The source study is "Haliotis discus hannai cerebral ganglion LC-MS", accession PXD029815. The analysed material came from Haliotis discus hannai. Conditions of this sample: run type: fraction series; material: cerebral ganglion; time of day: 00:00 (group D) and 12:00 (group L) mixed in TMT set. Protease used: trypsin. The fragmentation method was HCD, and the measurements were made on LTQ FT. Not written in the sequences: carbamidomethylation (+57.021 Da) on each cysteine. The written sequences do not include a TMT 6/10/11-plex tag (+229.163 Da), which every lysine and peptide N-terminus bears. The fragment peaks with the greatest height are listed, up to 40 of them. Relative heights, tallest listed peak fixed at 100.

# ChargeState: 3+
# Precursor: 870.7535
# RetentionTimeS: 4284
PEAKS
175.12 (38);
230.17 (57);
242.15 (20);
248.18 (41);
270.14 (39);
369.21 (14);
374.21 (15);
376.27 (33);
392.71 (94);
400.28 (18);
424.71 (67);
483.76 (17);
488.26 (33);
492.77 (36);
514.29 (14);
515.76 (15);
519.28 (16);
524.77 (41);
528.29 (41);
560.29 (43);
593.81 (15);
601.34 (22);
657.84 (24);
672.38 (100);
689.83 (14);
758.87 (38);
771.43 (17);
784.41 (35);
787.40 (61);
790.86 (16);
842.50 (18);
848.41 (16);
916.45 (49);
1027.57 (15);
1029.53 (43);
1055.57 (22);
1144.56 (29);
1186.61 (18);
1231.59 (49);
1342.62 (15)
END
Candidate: RM[Oxidation]EADISAMQSDLEDAINAQR picked at isotope +1
P(correct): 0.99
Modified residues: oxidation on M2
Bonds covered: 13 of 20
Protein: Paramyosin (A0A286QYA2)
Position in protein: 652-672
Peaks accounted for:
175.12 → y1
230.17 → whole tag
374.21 → y3
424.71 → b5++
488.26 → y4
515.76 → b7-H2O++
524.77 → b7++
560.29 → b8++
601.34 → y5
672.38 → y6
689.83 → b10++
784.41 → b5-CH4SO
787.40 → y7
790.86 → b12++
848.41 → b5
916.45 → y8
1029.53 → y9
1055.57 → b8-CH4SO
1144.56 → y10
1186.61 → b9-CH4SO
1231.59 → y11
1342.62 → y12-NH3